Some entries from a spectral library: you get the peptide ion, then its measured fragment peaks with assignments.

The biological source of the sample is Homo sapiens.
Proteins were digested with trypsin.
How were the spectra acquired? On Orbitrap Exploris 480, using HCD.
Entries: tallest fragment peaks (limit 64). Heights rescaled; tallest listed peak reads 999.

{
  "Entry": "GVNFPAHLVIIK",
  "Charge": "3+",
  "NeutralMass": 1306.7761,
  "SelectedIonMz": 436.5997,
  "mzs": [120.0810,129.1025,130.0655,130.0865,147.1132,157.0973,210.9507,217.0974,234.1240,260.1978,262.1189,306.1572,322.1879,361.7508,373.2822,397.2699,419.2415,445.7953,472.3512,518.3087,519.3212,524.3251,524.8238,534.3403,585.4349,631.3944,722.4927,744.4783,779.4305,793.5333,890.5829,1201.5411],
  "intensities": [291,999,88,93,150,147,34,75,318,59,40,50,23,63,24,34,67,180,45,126,44,23,24,26,45,115,61,34,21,48,144,16],
  "ann": ["immonium F","a2","","y1-NH3","y1","b2","","","int NF-CO","y2","int NF","int PAH","int AHL","y6++","y3","y7++","int PAHL","y8++","y4","int PAHLV","","","","","y5","int PAHLVI","y6","","","y7","y8",""]
}
Probability correct: 99%

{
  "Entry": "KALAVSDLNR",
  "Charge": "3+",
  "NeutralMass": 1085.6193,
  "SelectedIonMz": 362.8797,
  "mzs": [120.0809,129.1024,157.1338,173.1289,175.1187,185.1290,201.1234,203.0666,262.1519,272.1360,289.1623,294.1806,313.2234,345.1767,356.2664,384.2608,402.2460,430.2066,476.2634,483.3291,497.3552,517.2736,540.2581,545.2687,547.3014,586.2934,604.3047,611.2979],
  "intensities": [320,566,196,228,566,200,149,144,129,218,364,378,127,107,94,999,865,158,217,257,86,532,133,113,185,83,827,146],
  "ann": ["","","int AL-CO","","y1","int AL","","int SD","","y2-NH3","y2","","b3","","a4","b4","y3","","","b5","","y4","","","","y5-H2O","y5",""]
}
Probability correct: 99%

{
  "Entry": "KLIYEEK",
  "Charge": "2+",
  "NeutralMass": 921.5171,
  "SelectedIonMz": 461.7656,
  "mzs": [129.1024,130.0864,136.0757,147.1131,167.0558,175.1193,225.0433,242.1863,249.1600,258.1449,276.1562,277.1553,316.1292,341.0185,355.2711,359.0286,387.1880,396.7100,405.2249,429.0883,516.1715,568.2607,681.3458,794.4284,809.4404,824.2029],
  "intensities": [999,78,103,123,87,89,50,49,48,103,75,51,27,208,39,970,82,25,91,298,20,164,323,22,122,20],
  "ann": ["y1-H2O","y1-NH3","immonium Y","y1","","","","b2","","y2-H2O","y2","","","","b3","","y3-H2O","","","","","y4","y5","y6","",""]
}
Probability correct: 99%

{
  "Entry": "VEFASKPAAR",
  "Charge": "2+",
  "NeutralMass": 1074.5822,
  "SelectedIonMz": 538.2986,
  "mzs": [120.0808,129.1023,136.0758,159.1128,175.1190,187.1078,201.1234,216.1346,229.1183,231.1128,262.1517,299.0616,301.0593,345.2243,350.7079,376.1864,397.2190,414.2461,417.0350,424.2427,479.7585,488.7651,528.7593,542.3406,566.1232,573.3365,625.3354,629.3728,679.2071,691.2521,700.4103,712.3617,739.8010,759.4006,799.3932,820.2914,847.4778,888.4404,946.4611,976.5217],
  "intensities": [432,433,155,483,422,203,702,197,908,127,119,351,234,198,208,176,69,999,192,918,211,219,107,265,99,113,70,777,90,49,791,62,45,86,155,104,998,139,65,177],
  "ann": ["immonium F","","","","y1","","a2","int SK","b2","","","","","","y7++","b3","y4-NH3","y4","","y8++","y9-H2O++","y9++","","y5","","","","y6","","","y7","","","b7","","","y8","","","y9"]
}
Probability correct: 99%